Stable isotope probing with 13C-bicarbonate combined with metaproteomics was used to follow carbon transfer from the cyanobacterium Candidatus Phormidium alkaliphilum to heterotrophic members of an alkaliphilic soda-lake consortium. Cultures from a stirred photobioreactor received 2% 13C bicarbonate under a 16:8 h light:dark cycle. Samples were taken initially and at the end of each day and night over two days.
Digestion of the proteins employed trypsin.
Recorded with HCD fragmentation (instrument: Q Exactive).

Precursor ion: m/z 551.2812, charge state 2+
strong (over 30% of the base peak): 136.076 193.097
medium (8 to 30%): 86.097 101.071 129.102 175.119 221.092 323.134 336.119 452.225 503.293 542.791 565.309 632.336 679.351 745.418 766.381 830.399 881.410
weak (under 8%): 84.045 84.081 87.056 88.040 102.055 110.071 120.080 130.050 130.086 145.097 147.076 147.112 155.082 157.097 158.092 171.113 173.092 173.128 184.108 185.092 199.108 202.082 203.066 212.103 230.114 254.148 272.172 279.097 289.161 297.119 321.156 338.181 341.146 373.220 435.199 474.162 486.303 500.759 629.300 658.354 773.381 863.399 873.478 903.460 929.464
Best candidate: ATVGDGDITPR [90%]
Formula: C45H76N14O18 | Monoisotopic mass: 1100.5462 Da | Error: +1.5 ppm | Cleavages seen: 7 of 10 | Neutral mass: 1100.548 Da
Peak labels:
m/z 86.097: imm. L/I
m/z 88.040: imm. D
m/z 145.097: a2
m/z 155.082: b2-18
m/z 158.092: y1-17
m/z 173.092: b2
m/z 175.119: y1
m/z 254.148: b3-18
m/z 272.172: y2
m/z 373.220: y3
m/z 486.303: y4
m/z 658.354: y6
m/z 773.381: y7
m/z 929.464: y9